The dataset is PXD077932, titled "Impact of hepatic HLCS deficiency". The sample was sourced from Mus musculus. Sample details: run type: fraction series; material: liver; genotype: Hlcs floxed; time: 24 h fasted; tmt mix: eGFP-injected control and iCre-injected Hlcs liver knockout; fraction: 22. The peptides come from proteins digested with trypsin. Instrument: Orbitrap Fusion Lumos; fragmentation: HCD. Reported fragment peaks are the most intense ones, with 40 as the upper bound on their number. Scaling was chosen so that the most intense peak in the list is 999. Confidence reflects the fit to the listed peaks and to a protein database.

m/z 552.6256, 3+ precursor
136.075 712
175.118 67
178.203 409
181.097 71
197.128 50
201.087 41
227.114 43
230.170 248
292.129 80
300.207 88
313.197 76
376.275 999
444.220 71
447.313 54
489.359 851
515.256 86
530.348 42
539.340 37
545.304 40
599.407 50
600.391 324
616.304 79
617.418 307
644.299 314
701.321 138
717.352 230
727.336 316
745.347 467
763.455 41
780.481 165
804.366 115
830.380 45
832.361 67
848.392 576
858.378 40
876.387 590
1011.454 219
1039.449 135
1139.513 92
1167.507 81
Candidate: SRAEAETMYQIK[TMT6plex] - 99%
Elemental formula: C68[13C]4H119N18[15N]O23S
Mass error: -0.1 ppm
Cleavages seen: 8 of 11
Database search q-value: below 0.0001
Measured neutral mass: 1654.855 Da
What each peak is: 136.075 is Imm-Y; 201.087 is internal AE; 227.114 is b2-NH3+; 230.170 is intact tag; 292.129 is internal YQ; 376.275 is y1+; 444.220 is b4+; 489.359 is y2+; 515.256 is b5+; 599.407 is y3-H2O+; 600.391 is y3-NH3+; 616.304 is a6+; 617.418 is y3+; 644.299 is b6+; 717.352 is a7+; 727.336 is b7-H2O+; 745.347 is b7+; 763.455 is y4-NH3+; 780.481 is y4+; 848.392 is a8+; 858.378 is b8-H2O+; 876.387 is b8+; 1011.454 is a9+; 1039.449 is b9+; 1139.513 is a10+; 1167.507 is b10+